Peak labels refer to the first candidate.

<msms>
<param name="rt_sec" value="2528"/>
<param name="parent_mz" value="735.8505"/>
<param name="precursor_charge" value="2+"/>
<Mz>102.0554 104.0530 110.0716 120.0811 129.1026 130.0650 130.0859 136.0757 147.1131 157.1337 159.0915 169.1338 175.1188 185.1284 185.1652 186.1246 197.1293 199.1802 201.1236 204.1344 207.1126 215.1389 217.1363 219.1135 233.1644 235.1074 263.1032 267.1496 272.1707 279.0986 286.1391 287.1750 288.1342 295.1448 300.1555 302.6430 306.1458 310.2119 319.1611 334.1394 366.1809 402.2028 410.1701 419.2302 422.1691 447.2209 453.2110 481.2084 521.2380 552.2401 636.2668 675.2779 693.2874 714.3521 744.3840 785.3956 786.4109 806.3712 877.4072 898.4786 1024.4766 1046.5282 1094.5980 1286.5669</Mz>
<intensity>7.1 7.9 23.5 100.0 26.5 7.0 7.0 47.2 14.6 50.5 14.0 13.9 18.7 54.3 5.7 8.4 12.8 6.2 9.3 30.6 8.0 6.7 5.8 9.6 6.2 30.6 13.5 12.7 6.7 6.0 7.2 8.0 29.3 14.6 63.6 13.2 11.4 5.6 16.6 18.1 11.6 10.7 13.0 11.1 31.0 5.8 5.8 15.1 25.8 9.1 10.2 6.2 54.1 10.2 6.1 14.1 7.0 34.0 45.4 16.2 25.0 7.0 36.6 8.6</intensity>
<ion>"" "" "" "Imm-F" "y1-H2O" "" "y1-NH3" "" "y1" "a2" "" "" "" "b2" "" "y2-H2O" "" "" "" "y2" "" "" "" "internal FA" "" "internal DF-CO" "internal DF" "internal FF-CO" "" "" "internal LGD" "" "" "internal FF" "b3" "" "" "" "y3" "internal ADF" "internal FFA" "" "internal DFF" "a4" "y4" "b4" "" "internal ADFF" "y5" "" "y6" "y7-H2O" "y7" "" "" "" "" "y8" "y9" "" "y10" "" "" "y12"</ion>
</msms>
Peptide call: IADFFALGDVCDGK
Conf.: 99%
Modified residues: none | Calculated mass: 1469.6861 Da | Precursor mass error: +0.3 ppm | Intensity explained: 66% | Bond coverage: 12 of 13 | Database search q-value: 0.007 | From protein: Eukaryotic translation elongation factor 1 (EmuJ_000113800, A0A087VYS3) | Protein positions: 398-411 | Taxon: Echinococcus multilocularis | Observed mass: 1469.686 Da | Order not shown by the fragments: I1-A2

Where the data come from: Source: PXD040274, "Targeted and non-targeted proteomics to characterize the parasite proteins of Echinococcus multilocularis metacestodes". The biological source of the sample is Echinococcus multilocularis. Recorded for this sample: material: metacestode vesicle tissue; method: nanoLC C18, Q Exactive, data-dependent label-free. The digestion used trypsin. The technique used to fragment the peptides was HCD.